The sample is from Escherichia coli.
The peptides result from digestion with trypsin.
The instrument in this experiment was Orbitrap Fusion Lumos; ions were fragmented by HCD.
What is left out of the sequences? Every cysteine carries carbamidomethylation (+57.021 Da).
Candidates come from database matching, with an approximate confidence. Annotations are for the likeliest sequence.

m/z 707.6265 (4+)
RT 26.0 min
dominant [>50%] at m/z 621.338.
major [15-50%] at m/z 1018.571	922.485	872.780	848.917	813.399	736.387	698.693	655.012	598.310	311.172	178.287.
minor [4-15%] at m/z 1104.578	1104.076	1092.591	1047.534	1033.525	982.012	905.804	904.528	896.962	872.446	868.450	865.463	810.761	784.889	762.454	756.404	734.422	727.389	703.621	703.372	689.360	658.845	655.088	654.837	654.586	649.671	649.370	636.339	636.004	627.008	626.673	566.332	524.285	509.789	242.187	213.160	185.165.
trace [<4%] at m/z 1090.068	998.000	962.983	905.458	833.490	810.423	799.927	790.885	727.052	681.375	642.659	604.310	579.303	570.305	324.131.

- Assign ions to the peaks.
  524.285 is y(4), 621.338 is y(5) +P, 311.172 is y(5)(2+), 734.422 is y(6) +I, 865.463 is y(7) +M, 922.485 is y(8) +G, 1092.591 is y(10) +GI, 658.845 is y(12)(2+) +SH, 784.889 is y(14)(2+) +HD, 813.399 is y(15)(2+) +G, 848.917 is y(16)(2+) +A, 905.458 is y(17)(2+) +L, 998.000 is y(19)(2+) +AN, 1033.525 is y(20)(2+) +A, 1090.068 is y(21)(2+) +I, 810.423 is y(23)(3+) +HL, 872.446 is y(25)(3+) +AD, 654.586 is y(25)(4+), 213.160 is b(2) +LV, 649.370 is b(6), 762.454 is b(7) +I, 833.490 is b(8) +A, 904.528 is b(9) +A, 1018.571 is b(10) +N, 509.789 is b(10)(2+), 566.332 is b(11)(2+) +L, 756.404 is b(15)(2+), 799.927 is b(16)(2+) +S, 868.450 is b(17)(2+) +H, 579.303 is b(17)(3+), 896.962 is b(18)(2+) +G, 598.310 is b(18)(3+), 636.004 is b(19)(3+) +I, 982.012 is b(20)(2+) +G, 655.012 is b(20)(3+), 1047.534 is b(21)(2+) +M, 698.693 is b(21)(3+), 1104.076 is b(22)(2+) +I, 736.387 is b(22)(3+), 604.310 is y(5)-NH3, 185.165 is a(2), 703.372 is precursor-NH3(4+), 324.131 is ADH internal, 636.339 is b(19)(3+)+i, 654.837 is y(25)(4+)+i, 655.088 is y(25)(4+)+2i, 703.621 is precursor-NH3(4+)+i, 810.761 is y(23)(3+)+i, 872.780 is y(25)(3+)+i, 1104.578 is b(22)(2+)+i

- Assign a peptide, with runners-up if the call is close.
  - LVADHLIAANLAGHDSHGIGMIPSYVR, 99%